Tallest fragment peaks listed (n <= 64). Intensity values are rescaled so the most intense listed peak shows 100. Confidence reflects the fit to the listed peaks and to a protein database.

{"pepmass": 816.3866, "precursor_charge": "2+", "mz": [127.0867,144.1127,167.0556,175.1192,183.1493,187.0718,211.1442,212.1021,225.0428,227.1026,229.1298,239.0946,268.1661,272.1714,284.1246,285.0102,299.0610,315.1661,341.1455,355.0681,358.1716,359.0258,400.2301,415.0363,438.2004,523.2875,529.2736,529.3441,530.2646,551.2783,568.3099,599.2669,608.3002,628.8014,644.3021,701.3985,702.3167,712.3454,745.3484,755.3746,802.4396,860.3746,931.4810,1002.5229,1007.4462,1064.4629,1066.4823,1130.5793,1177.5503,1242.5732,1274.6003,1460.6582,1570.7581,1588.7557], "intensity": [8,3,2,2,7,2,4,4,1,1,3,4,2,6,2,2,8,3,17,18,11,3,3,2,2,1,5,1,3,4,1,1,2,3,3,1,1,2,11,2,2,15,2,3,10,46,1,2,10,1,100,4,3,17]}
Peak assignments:
- 144.1127: a1
- 175.1192: y1
- 183.1493: int(PL-CO)
- 187.0718: int(GE)
- 211.1442: int(PL)
- 212.1021: b2-NH3
- 227.1026: int(EP)
- 229.1298: b2
- 268.1661: int(PLG)
- 272.1714: y2
- 284.1246: int(GEP)
- 341.1455: b3-NH3
- 358.1716: b3
- 400.2301: y3
- 438.2004: b4-NH3
- 529.2736: y4
- 530.2646: int(PLGFD)
- 551.2783: b5-NH3
- 568.3099: b5
- 608.3002: b6-NH3
- 628.8014: y11-H2O^2+
- 644.3021: y5
- 745.3484: y6
- 755.3746: b7-NH3
- 860.3746: y7
- 1007.4462: y8
- 1064.4629: y9
- 1177.5503: y10
- 1274.6003: y11
- 1460.6582: y13
Match: K(+43.01)GEPLGFDTDEQPR [low, 50%]; alternatively (+43.01)-KGEPLGFDTDEQPR [low, 40%]
The fragments leave the site open.
Source protein: Acetyl-CoA acetyltransferase (atoB, Q9I2A8)
Residues: 208-221
Precursor neutral mass: 1630.759 Da

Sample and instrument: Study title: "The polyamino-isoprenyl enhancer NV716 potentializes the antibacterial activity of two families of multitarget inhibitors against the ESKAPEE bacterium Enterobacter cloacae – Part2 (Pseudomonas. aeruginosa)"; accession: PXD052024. Derived from Pseudomonas aeruginosa BWHPSA046. Sample conditions: strain: PAO1; material: total cell lysate; extract: streptavidin enrichment of desthiobiotin-clicked proteins. Proteolysis: trypsin. The spectra were recorded on Q Exactive Plus. The software merged each recognised isotope cluster into one peak at charge 1.